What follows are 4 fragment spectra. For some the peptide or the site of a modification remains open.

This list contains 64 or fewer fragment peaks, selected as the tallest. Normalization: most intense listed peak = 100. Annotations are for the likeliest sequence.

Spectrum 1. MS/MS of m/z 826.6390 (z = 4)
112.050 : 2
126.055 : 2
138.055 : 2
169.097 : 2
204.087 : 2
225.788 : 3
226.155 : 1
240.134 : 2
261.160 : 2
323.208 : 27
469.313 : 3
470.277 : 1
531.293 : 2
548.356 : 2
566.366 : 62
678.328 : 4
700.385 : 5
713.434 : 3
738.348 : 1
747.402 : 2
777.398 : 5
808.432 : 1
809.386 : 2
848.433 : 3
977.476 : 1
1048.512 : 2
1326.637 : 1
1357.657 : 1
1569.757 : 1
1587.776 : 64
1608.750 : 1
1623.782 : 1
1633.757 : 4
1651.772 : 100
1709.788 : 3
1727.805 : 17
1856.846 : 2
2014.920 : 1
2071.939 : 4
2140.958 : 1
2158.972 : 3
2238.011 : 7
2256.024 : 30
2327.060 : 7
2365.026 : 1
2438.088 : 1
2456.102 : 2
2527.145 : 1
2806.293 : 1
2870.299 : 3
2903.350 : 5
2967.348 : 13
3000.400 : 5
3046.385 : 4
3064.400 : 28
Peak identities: 2256.024 [y22], 3064.400 [y30], 1727.805 [y16], 2967.348 [y29], 2327.060 [y23], 2238.011 [y22-H2O], 2903.350 [y29-CH4SO], 3000.400 [y30-CH4SO], 777.398 [b8], 700.385 [y6], 678.328 [b7], 3046.385 [y30-H2O], 2071.939 [y20], 2158.972 [y21], 848.433 [b9], 2870.299 [y28], 1709.788 [y16-H2O], 240.134 [b3], 2456.102 [y24], 169.097 [b2], 1048.512 [b11], 1856.846 [y17], 531.293 [b6], 2140.958 [y21-H2O], 2014.920 [y19], 1357.657 [y12], 2438.088 [y24-H2O], 2806.293 [y28-CH4SO], 977.476 [b10], 2527.145 [y25]
Likeliest peptide: PAAPPPM(+15.99)VAEAPSGGTEPGSEGERAEDSGQRPR - high, 95%
Mods: oxidation on M7
Calculated monoisotopic mass: 3302.5222 Da
Observed mass: 3302.527 Da

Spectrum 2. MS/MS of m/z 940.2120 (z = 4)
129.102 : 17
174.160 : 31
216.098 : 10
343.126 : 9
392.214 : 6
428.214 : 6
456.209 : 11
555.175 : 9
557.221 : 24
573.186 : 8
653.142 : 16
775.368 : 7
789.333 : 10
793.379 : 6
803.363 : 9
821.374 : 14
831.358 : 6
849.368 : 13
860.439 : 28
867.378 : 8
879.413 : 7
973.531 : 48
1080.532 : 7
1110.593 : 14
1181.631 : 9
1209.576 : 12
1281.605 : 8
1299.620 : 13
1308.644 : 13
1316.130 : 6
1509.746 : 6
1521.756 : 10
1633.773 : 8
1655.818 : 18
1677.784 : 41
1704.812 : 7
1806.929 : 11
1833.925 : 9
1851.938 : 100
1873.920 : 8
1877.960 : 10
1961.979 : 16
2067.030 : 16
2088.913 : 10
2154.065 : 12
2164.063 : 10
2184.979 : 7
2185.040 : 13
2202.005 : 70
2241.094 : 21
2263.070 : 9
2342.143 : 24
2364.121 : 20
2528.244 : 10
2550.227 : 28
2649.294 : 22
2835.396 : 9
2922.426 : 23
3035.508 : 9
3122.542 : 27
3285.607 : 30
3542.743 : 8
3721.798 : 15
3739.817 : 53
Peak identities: none made
Likeliest peptide: no peptide assigned
Observed mass: 3756.819 Da

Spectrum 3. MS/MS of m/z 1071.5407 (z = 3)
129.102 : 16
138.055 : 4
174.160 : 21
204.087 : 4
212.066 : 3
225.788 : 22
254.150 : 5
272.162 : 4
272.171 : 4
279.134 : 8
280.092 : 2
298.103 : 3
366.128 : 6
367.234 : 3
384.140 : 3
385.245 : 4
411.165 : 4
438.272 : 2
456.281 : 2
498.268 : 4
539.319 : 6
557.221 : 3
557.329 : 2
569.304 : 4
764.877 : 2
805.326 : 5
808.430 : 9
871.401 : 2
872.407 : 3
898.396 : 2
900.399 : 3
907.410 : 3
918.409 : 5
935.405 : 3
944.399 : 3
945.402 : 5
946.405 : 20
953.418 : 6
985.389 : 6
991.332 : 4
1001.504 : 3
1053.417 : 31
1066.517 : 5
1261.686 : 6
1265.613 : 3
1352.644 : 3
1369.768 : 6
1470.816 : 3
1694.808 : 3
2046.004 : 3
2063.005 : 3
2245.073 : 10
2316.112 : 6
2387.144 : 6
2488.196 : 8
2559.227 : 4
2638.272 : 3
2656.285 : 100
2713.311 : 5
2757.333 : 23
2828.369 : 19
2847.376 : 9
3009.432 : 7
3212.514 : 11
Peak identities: none made
Likeliest peptide: no peptide assigned
Observed mass: 3211.600 Da

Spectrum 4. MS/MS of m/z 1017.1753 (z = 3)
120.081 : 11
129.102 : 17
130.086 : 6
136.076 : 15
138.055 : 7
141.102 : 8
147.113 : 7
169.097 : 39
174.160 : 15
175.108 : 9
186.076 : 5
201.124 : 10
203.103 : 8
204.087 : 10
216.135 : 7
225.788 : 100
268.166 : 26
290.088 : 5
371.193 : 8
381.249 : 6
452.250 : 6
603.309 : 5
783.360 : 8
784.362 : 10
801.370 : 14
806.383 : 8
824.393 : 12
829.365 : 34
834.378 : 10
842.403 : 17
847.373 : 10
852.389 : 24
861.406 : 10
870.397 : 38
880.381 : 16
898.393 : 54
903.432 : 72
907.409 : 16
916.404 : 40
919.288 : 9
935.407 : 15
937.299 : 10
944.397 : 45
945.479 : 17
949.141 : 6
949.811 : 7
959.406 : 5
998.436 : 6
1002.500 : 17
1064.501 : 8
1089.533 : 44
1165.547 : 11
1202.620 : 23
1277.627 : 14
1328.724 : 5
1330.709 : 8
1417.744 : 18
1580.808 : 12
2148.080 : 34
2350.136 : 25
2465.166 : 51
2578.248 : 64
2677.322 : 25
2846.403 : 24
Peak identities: 903.432 [y7], 2578.248 [y22], 2465.166 [y21], 1089.533 [y9], 2148.080 [y18], 268.166 [internal PAV], 2677.322 [y23], 2350.136 [y20], 1202.620 [y10], 1417.744 [y12], 1002.500 [y8], 136.076 [imm. Y], 1580.808 [y13], 120.081 [imm. F], 175.108 [a2], 806.383 [y6], 1330.709 [y11], 203.103 [b2], 371.193 [b4], 381.249 [internal PAVL], 452.250 [b5-H2O], 949.141 [y25^3]
Likeliest peptide: TTPAVLDSDGSYFLYSKLSVPTSEWQR isolated at M+2 - very high, 99%
Mods: none
Calculated monoisotopic mass: 3046.4924 Da
Observed mass: 3048.504 Da (M+2 peak)

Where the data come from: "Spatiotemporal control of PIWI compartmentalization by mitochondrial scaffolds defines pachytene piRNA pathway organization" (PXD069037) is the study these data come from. Peptides were generated by digestion with trypsin. Acquisition instrument: Q Exactive. Where isotope peaks gave a fragment's charge, it was converted to its singly charged m/z.